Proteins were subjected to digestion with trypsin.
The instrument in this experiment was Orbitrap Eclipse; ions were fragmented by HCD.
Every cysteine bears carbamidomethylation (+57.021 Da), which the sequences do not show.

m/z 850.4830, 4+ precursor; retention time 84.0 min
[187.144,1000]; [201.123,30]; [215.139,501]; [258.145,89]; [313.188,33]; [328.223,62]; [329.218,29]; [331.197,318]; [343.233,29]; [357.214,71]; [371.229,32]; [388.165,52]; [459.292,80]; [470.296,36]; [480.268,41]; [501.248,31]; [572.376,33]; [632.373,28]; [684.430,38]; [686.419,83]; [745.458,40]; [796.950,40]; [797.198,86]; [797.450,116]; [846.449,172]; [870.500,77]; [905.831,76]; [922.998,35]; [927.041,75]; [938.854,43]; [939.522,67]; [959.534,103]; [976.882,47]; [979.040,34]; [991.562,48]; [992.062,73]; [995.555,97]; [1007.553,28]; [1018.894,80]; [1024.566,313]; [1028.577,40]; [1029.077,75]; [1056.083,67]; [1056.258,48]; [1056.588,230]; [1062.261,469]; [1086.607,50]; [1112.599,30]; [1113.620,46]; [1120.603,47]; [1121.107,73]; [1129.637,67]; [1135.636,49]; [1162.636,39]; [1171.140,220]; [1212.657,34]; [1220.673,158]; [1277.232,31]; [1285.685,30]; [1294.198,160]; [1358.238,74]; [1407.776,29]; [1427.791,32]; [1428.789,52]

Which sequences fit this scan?
TIISGLVKFVTEEELNQRLVAVLCNLKPSK
Confidence: almost certain
Other possibilities: none

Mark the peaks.
a2+ (187.14) | int. IS (201.12) | b2+ (215.14) | int. ISG (258.15) | y3-H2O+ (313.19) | b3+ (328.22) | y3+ (331.20) | int. SGLV (357.21) | int. IISG (371.23) | int. LCN (388.17) | y4+ (459.29) | y8++ (480.27) | int. LCNL (501.25) | y5+ (572.38) | b7+ (684.43) | y6+ (686.42) | y28++++ (796.95) | y28++++ isotope (797.20) | y28++++ 2nd isotope (797.45) | y7+ (846.45) | y15++ (870.50) | y23+++ (905.83) | y16++ (927.04) | y24+++ (938.85) | y8+ (959.53) | y17++ (991.56) | y17++ isotope (992.06) | y26+++ (995.56) | y27+++ (1024.57) | y18++ (1056.08) | y28+++ (1062.26) | y19++ (1120.60) | y19++ isotope (1121.11) | y10+ (1129.64) | b20++ (1135.64) | b21-NH3++ (1162.64) | b23++ (1277.23) | y22-NH3++ (1285.69) | y22++ (1294.20) | y23++ (1358.24) | y24++ (1407.78)